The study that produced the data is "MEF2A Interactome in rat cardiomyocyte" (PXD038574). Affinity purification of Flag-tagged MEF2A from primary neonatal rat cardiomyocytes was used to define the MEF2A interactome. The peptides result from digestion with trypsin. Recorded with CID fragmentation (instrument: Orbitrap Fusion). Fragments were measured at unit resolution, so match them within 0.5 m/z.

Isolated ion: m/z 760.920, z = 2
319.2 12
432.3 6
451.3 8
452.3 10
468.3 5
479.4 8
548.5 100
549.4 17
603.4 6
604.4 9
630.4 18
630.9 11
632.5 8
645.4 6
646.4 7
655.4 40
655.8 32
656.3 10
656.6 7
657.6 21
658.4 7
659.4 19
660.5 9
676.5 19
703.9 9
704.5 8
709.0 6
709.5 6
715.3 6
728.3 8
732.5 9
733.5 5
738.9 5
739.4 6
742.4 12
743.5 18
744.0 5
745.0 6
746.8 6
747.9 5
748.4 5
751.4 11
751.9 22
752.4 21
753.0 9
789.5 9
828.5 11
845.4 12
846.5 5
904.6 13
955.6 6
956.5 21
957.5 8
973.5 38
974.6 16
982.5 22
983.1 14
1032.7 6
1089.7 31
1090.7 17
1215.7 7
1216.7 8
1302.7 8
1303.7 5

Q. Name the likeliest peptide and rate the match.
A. NFGIGQDIQPK[iTRAQ8plex]
ID confidence: confident

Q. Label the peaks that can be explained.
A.
- b3+, 319.2
- b4+, 432.3
- y1+, 451.3
- y2+, 548.5
- y2+ isotope, 549.4
- y9++, 630.4
- y3-NH3+, 659.4
- y3-NH3+ isotope, 660.5
- y3+, 676.5
- y10++, 703.9
- b7-NH3+, 715.3
- b7+, 732.5
- b7+ isotope, 733.5
- p-H2O++, 751.9
- y4+, 789.5
- b8-NH3+, 828.5
- b8+, 845.4
- b8+ isotope, 846.5
- y5+, 904.6
- b9-H2O+, 955.6
- b9-NH3+, 956.5
- b9-NH3+ isotope, 957.5
- b9+, 973.5
- b9+ isotope, 974.6
- y6+, 1032.7
- y7+, 1089.7
- y7+ isotope, 1090.7